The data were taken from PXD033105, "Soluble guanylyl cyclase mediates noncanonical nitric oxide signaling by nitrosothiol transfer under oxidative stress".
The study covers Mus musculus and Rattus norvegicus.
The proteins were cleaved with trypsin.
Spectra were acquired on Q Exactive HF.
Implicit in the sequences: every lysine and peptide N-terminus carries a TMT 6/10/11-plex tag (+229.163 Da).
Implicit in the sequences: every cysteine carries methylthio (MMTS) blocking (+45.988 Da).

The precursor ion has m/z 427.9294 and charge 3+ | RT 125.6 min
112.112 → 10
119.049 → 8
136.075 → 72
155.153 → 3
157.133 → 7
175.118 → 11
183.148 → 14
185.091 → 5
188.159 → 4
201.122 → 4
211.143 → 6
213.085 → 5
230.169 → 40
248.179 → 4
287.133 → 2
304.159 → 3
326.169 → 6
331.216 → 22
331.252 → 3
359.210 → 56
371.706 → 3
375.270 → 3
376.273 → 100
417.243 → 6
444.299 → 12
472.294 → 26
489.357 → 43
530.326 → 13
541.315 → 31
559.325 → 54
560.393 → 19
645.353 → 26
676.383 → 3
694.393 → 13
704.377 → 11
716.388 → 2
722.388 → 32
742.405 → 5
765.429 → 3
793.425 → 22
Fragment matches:
- 376.273: y1+
- 489.357: y2+
- 560.393: y3+
- 359.210: b1+
- 472.294: b2+
- 559.325: b3+
- 722.388: b4+
- 793.425: b5+
- 541.315: b3-H2O+
- 704.377: b4-H2O+
- 331.216: a1+
- 444.299: a2+
- 694.393: a4+
- 765.429: a5+
- 201.122: internal-IS
- 136.075: imm Y
- 230.169: cleaved tag
Best hit: EISYAIK
Chance of being right: 99%
Not ruled out: -
Modified residues: only the fixed ones
Elemental formula: C54[13C]8H102N10[15N]2O16
Monoisotopic mass: 1280.7746 Da
Matched intensity: 78%
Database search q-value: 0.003
Order not fixed by the main ion series: none